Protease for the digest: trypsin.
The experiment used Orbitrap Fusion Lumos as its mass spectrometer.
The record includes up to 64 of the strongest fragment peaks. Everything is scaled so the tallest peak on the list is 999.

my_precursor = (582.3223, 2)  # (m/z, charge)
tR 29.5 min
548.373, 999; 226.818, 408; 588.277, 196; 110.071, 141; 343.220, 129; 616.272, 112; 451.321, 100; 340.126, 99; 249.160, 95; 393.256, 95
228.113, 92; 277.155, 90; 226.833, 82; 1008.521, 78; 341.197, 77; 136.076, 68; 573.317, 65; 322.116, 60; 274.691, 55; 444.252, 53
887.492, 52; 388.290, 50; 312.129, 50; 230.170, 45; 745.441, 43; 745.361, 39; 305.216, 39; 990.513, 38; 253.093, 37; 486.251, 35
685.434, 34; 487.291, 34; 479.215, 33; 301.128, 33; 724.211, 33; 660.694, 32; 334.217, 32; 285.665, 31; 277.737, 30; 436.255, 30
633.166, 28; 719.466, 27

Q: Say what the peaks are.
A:
ion	m/z
y2	548.373
a5	588.277
imm H	110.071
b5	616.272
y1	451.321
int SDH	340.126
a2	249.160
b2	277.155
imm Y	136.076
precursor-H2O++	573.317
int SDH-H2O	322.116
y5++	444.252
y5	887.492
cleaved tag	305.216
int DH	253.093
y3	685.434
b4	479.215

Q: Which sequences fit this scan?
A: YLSDHPK(tmtpro)
Confidence: fairly confident, 90%
Could also be: none in contention

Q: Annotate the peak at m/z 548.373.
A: m/z: 548.373 | Ion: y2 | Description: the last 2 residues (PK), charge 1+